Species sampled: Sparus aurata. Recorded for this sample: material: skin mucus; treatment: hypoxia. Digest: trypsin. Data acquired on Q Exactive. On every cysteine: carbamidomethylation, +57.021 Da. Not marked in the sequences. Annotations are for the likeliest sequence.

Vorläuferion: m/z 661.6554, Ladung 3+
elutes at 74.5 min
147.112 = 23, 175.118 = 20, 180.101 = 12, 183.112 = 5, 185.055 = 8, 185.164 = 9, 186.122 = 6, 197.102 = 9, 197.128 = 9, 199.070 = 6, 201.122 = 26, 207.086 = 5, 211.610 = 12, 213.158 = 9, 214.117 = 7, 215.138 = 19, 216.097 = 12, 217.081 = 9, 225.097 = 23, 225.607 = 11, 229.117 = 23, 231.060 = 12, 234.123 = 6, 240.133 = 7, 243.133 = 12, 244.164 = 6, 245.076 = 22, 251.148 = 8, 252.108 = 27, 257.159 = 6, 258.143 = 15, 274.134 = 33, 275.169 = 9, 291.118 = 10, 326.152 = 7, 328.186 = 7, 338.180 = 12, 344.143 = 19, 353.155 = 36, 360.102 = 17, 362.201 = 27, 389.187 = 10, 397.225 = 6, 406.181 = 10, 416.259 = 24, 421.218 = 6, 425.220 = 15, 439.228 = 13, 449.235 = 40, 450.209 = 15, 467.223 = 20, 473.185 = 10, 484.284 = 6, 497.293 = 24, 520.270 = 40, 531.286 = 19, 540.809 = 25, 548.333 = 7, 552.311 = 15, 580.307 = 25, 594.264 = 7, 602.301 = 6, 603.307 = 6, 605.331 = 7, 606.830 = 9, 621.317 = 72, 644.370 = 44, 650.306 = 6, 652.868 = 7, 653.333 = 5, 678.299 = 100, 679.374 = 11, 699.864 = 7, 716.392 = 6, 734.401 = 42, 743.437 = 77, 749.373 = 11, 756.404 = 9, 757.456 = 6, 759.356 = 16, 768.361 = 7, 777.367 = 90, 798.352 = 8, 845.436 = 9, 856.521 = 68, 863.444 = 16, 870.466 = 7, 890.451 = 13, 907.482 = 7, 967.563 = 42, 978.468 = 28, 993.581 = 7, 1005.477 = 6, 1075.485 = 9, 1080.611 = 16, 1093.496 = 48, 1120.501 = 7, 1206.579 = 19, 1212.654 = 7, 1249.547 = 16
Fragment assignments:
- y(1) +K, 147.112
- y(2) +Q, 275.169
- y(3) +S, 362.201
- y(4) +S, 449.235
- y(5) +A, 520.270
- y(6) +T, 621.317
- y(7) +L, 734.401
- y(8) +E, 863.444
- y(9) +D, 978.468
- y(10) +D, 1093.496
- y(11) +L, 1206.579
- y(12)^2+ +V, 653.333
- b(2) +HN, 252.108
- b(3) +T, 353.155
- b(4) +P, 450.209
- b(4)^2+, 225.607
- b(5)^2+ +P, 274.134
- b(6) +M, 678.299
- b(7) +V, 777.367
- b(7)^2+, 389.187
- b(8) +L, 890.451
- b(9) +D, 1005.477
- b(10) +D, 1120.501
- b(11) +E, 1249.547
- y(2)-H2O, 257.159
- y(2)-NH3, 258.143
- y(6)-H2O, 603.307
- y(7)-H2O, 716.392
- y(8)-H2O, 845.436
- y(10)-H2O, 1075.485
- b(7)-H2O, 759.356
- a(6), 650.306
- a(7), 749.373
- int(VL-CO), 185.164
- int(LT-H2O), 197.128
- int(LD-CO), 201.122
- int(VL), 213.158
- int(LT), 215.138
- int(NT), 216.097
- int(DE-CO), 217.081
- int(LD), 229.117
- int(DD), 231.060
- int(DE), 245.076
- int(PPM), 326.152
- int(VLD), 328.186
- int(LDD), 344.143
- int(DDE), 360.102
- int(PPMV), 425.220
- int(LDDE), 473.185
Candidates, best first:
1) HNTPPMVLDDELTASSQK, probability 0.99
Modifications: none
Share of listed intensity explained: 59%
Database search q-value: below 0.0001
Protein's organism: Sparus aurata
Measured neutral mass: 1981.944 Da
Looks chimeric with: LESHLVLDQLR, charge 2, m/z 661.88; its peaks: y(1) 175.118, b(2) 243.133, y(3) 416.259, b(4) 467.223, y(4) 531.286, b(5) 580.307, y(5) 644.370, b(6) 679.374, y(6) 743.437, y(7) 856.521, b(8) 907.482, y(8) 993.581, y(9) 1080.611